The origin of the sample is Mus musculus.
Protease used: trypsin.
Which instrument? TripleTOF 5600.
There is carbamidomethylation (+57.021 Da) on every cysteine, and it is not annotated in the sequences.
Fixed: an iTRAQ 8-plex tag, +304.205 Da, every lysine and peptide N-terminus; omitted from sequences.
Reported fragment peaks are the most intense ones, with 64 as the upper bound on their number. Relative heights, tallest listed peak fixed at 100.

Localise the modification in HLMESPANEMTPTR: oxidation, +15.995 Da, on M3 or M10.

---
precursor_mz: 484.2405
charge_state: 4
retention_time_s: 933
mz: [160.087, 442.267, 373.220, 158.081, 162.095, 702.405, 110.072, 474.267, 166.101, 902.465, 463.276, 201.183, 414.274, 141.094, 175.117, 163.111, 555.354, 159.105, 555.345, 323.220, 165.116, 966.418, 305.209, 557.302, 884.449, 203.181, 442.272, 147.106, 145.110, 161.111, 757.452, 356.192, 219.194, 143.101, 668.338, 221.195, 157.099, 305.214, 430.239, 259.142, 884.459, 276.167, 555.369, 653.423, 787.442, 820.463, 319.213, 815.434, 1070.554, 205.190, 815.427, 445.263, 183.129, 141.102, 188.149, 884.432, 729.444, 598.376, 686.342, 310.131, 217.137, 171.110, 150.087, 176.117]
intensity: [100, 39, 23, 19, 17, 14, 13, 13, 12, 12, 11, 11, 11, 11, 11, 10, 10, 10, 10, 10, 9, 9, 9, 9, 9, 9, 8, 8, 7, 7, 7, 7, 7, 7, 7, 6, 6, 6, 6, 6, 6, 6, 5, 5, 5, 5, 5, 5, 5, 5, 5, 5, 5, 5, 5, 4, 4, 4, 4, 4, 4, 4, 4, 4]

Modification site M10, peptide HLMESPANEM[+15.9949]TPTR. Ion evidence (b_4 at 815.434, b_5 at 902.465 and b_7 at 1070.554) fits M10, not M3.

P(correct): 99%
Peak assignments: {"175.117": "y_1 +R", "276.167": "y_2 +T", "373.220": "y_3 +P", "474.267": "y_4 +T", "442.272": "b_1 +H", "555.354": "b_2 +L", "815.434": "b_4 +ME", "902.465": "b_5 +S", "1070.554": "b_7 +PA", "259.142": "y_2-NH3", "356.192": "y_3-NH3", "557.302": "y_5-CH4SO", "686.342": "y_6-CH4SO", "884.459": "b_5-H2O", "414.274": "a_1", "787.442": "a_4", "110.072": "imm. H", "305.214": "tag ion"}